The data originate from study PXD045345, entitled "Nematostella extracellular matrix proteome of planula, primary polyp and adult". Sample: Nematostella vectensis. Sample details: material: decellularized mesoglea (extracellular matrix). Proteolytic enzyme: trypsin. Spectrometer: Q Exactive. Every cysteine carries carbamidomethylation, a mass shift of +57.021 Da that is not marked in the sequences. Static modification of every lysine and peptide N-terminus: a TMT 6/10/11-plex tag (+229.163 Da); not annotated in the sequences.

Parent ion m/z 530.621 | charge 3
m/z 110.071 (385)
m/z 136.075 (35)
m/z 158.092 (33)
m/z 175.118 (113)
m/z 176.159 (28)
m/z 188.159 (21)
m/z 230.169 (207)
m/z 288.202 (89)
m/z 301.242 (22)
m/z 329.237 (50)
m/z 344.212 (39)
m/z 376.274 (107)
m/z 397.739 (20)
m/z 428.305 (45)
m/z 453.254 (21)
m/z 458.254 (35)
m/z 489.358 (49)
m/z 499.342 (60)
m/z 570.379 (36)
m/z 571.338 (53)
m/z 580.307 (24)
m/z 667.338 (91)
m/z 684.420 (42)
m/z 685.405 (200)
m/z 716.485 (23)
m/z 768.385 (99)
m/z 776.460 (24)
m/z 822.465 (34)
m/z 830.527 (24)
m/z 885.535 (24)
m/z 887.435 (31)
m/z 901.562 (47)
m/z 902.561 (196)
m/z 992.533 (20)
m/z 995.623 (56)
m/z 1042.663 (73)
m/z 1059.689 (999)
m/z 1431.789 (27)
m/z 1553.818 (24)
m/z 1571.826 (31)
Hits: {"VVAADHTSYELR": "confident, 99%"}
Modified residues: only the fixed ones; Chemical formula: C67[13C]4H113N18[15N]O22; Theoretical neutral mass: 1588.8412 Da; Explained intensity: 45%; Order not shown by the fragments: Y9-E10
Interpreted peaks: 175.118 [y1 +R] | 288.202 [y2 +L] | 580.307 [y4 +YE] | 667.338 [y5 +S] | 768.385 [y6 +T] | 329.237 [b1 +V] | 428.305 [b2 +V] | 499.342 [b3 +A] | 570.379 [b4 +A] | 685.405 [b5 +D] | 822.465 [b6 +H] | 158.092 [y1-NH3] | 887.435 [y7-H2O] | 453.254 [b7-H2O^2] | 992.533 [b8-H2O] | 301.242 [a1] | 110.071 [imm(H)] | 136.075 [imm(Y)] | 230.169 [whole tag]